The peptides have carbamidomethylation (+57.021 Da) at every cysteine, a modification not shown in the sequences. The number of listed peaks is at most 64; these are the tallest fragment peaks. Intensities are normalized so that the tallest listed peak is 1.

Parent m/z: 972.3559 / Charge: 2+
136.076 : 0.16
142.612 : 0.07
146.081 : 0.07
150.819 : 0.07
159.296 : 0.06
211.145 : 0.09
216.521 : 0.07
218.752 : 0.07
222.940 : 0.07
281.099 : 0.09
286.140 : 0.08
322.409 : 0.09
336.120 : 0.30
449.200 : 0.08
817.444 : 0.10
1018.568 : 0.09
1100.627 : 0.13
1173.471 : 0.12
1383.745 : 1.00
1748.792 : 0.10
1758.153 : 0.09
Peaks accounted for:
y(2) 281.099
b(13) 1173.471
Possible identities:
  EPNPMGGMGGMGGMGGMGGMM (low)

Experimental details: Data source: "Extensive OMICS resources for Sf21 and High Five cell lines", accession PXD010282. The study's record names Spodoptera frugiperda and Trichoplusia ni. Conditions of this sample: strain: High Five; material: cells; extract: tryptic peptides, high pH reversed-phase prefractionated; method: MaxQuant Andromeda peak list, HCD FTMS. Enzyme: trypsin. The peak lists were processed by MaxQuant, which moves fragments of known charge to their 1+ m/z.